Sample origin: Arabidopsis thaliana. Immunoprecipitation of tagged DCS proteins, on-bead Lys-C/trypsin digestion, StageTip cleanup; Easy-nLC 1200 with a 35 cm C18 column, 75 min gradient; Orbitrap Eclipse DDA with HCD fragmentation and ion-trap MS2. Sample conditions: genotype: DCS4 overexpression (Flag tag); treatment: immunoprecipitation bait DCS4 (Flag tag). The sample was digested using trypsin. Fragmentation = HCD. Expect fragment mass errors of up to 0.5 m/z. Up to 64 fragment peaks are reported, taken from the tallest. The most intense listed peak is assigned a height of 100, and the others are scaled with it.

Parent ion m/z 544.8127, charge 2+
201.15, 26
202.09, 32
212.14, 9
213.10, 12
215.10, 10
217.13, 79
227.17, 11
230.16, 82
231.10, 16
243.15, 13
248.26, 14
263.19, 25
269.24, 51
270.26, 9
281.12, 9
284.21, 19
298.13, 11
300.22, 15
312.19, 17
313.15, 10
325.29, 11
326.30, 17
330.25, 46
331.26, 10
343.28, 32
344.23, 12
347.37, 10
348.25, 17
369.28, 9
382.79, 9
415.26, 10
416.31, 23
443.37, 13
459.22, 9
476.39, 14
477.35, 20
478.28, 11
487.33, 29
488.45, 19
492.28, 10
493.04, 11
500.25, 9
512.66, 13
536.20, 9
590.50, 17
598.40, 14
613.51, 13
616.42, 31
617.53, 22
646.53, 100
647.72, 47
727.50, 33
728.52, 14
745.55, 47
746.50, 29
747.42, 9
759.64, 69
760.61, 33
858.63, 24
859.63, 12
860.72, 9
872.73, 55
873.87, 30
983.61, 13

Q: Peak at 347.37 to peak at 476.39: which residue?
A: The residue mass of glutamate (E) is 129.04, which matches the gap of 129.02.

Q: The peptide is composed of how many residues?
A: It contains 10 residues.

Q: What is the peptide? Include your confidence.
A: SELLGIEVTK, probability 99%

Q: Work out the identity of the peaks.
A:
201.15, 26 n/a
202.09, 32 n/a
212.14, 9 n/a
213.10, 12 n/a
215.10, 10 n/a
217.13, 79 b2
227.17, 11 n/a
230.16, 82 n/a
231.10, 16 n/a
243.15, 13 n/a
248.26, 14 y2
263.19, 25 n/a
269.24, 51 n/a
270.26, 9 n/a
281.12, 9 n/a
284.21, 19 n/a
298.13, 11 n/a
300.22, 15 n/a
312.19, 17 b3-H2O
313.15, 10 n/a
325.29, 11 n/a
326.30, 17 n/a
330.25, 46 b3
331.26, 10 n/a
343.28, 32 n/a
344.23, 12 n/a
347.37, 10 y3
348.25, 17 n/a
369.28, 9 n/a
382.79, 9 n/a
415.26, 10 n/a
416.31, 23 n/a
443.37, 13 b4
459.22, 9 n/a
476.39, 14 y4
477.35, 20 n/a
478.28, 11 n/a
487.33, 29 n/a
488.45, 19 n/a
492.28, 10 n/a
493.04, 11 n/a
500.25, 9 n/a
512.66, 13 n/a
536.20, 9 prec-H2O++
590.50, 17 n/a
598.40, 14 n/a
613.51, 13 b6
616.42, 31 n/a
617.53, 22 n/a
646.53, 100 y6
647.72, 47 y6 isotope
727.50, 33 n/a
728.52, 14 n/a
745.55, 47 n/a
746.50, 29 n/a
747.42, 9 n/a
759.64, 69 y7
760.61, 33 y7 isotope
858.63, 24 n/a
859.63, 12 n/a
860.72, 9 n/a
872.73, 55 y8
873.87, 30 y8 isotope
983.61, 13 n/a

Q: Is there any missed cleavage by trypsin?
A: Zero missed sites.